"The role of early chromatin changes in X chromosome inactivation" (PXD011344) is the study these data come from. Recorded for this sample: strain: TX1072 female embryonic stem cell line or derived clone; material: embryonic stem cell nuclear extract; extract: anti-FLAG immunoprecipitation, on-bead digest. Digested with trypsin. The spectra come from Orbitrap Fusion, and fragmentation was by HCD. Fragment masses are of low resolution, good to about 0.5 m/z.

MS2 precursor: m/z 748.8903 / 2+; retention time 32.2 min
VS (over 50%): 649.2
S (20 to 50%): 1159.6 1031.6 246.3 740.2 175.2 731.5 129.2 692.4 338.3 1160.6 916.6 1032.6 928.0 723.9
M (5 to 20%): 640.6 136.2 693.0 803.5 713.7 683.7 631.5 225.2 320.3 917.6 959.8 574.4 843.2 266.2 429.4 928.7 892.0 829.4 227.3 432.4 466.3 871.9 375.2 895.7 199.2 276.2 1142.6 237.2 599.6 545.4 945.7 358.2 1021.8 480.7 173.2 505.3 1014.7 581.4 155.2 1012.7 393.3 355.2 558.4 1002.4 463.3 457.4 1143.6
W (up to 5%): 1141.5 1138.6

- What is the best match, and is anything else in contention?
  #1 ISHQDLEELGVTR - near certain

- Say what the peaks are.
  y1: 175.2
y2: 276.2
y3: 375.2
y4: 432.4
y5: 545.4
y7: 803.5
y8: 916.6
y9: 1031.6
y10: 1159.6
y11²⁺: 649.2
y12²⁺: 692.4
b3: 338.3
b4: 466.3
b5: 581.4
y3-NH3: 358.2
y10-H2O: 1141.5
y10-NH3: 1142.6
b3-H2O: 320.3
a2: 173.2
p-H2O²⁺: 740.2
y8 M+1: 917.6
y9 M+1: 1032.6
y10-NH3 M+1: 1143.6
y10 M+1: 1160.6